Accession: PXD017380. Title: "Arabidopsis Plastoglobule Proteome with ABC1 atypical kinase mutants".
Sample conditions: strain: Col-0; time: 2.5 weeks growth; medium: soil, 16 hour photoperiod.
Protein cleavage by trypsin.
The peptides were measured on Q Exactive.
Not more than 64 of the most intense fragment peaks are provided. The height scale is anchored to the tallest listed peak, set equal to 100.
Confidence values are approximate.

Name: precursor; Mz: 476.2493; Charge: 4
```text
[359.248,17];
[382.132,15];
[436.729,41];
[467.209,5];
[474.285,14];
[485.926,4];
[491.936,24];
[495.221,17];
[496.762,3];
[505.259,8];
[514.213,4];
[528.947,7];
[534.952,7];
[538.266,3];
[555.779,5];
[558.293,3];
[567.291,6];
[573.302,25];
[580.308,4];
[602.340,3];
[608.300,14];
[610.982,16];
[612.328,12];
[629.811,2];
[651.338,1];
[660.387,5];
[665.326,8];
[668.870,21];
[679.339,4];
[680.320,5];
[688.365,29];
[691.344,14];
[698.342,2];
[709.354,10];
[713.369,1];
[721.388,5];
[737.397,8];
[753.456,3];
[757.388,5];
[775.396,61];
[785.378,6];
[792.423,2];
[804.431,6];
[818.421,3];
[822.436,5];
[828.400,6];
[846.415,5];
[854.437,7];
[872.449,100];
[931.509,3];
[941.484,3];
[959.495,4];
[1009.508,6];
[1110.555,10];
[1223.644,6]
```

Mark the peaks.
688.365 → y6+
775.396 → y7+ +S
872.449 → y8+ +P
436.729 → y8++
1009.508 → y9+ +H
505.259 → y9++
1110.555 → y10+ +T
555.779 → y10++
1223.644 → y11+ +I
612.328 → y11++
668.870 → y12++ +L
737.397 → y13++ +H
491.936 → y13+++
534.952 → y14+++ +E
610.982 → y16+++ +LD
679.339 → b6+
792.423 → b7+ +I
665.326 → b12++
757.388 → y7-H2O+
854.437 → y8-H2O+
495.221 → internal LDEH
514.213 → internal PSDVD

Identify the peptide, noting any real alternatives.
ALDEHLITHPSDVDALR, 0.99

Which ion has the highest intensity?
For m/z 872.449, the assignment is y8+: the last 8 residues (PSDVDALR), charge 1+.

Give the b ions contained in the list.
b6, b7 and b12.

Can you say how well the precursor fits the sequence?
Error +2.0 ppm vs. calculated m/z 476.2483.

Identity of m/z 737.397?
Peak at m/z 737.397, assigned y13++: the last 13 residues (HLITHPSDVDALR), charge 2+.